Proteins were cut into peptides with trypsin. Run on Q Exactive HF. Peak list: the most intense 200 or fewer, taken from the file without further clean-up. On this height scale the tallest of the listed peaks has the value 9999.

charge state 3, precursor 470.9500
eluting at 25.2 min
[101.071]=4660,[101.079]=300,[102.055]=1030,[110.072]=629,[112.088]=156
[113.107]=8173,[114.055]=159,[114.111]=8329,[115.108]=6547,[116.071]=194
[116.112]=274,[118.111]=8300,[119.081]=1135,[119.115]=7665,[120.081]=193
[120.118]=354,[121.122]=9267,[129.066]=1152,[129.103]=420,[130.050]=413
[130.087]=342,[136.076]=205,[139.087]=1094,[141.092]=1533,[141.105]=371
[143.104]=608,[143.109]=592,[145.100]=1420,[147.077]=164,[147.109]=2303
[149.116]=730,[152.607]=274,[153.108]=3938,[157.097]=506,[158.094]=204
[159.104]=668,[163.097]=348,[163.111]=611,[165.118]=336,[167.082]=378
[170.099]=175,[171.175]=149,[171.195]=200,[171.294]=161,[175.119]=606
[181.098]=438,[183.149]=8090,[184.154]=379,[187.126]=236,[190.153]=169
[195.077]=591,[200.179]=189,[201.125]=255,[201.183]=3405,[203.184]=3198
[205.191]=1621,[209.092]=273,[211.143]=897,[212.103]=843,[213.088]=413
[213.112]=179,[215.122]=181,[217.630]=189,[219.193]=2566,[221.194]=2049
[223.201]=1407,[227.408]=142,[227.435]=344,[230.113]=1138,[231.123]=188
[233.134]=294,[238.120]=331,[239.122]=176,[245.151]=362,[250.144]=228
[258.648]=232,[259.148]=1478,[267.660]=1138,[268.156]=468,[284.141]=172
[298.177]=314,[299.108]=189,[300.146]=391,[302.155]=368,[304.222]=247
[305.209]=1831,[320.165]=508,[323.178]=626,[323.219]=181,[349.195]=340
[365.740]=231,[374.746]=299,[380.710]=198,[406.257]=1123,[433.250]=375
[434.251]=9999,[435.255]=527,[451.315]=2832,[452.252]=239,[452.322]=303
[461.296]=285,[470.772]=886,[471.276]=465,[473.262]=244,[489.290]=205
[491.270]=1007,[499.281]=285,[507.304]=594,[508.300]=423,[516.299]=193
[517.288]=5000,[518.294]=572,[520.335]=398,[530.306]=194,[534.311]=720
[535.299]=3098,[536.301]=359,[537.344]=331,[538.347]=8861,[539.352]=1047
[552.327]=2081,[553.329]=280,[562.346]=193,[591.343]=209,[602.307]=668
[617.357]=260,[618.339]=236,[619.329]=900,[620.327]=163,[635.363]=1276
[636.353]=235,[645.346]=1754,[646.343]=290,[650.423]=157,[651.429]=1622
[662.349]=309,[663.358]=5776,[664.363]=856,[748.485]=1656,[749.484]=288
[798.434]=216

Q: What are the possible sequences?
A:
#1 (itraq8)-ETQPISK(itraq8) (firm)

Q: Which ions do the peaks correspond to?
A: y1 (451.315); y2 (538.347); y3 (651.429); y4 (748.485); y4 2+ (374.746); b1 (434.251); b2 (535.299); b3 (663.358); y2-H2O (520.335); y4-H2O 2+ (365.740); b2-H2O (517.288); b3-H2O (645.346); a1 (406.257); a2 (507.304); a3 (635.363); immonium Q (101.071); immonium E (102.055); tag ion (305.209); reporter (113.107); reporter (114.111); reporter (115.108); reporter (116.112); reporter (118.111); reporter (119.115); reporter (120.118); reporter (121.122); b1 13C (435.255); y1 13C (452.322); b2-H2O 13C (518.294); b2 13C (536.301); y2 13C (539.352); b3-H2O 13C (646.343); b3 13C (664.363); y4 13C (749.484)

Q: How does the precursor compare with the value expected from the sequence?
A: The theoretical value, m/z 470.9519, yields a relative error of -4.1 ppm.

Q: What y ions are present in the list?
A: y1, y2, y3 and y4.

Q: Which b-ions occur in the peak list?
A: b1, b2 and b3.

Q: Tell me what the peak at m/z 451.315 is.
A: The peak at m/z 451.315 is the ion y1, which here means the last residue (K), charge 1+.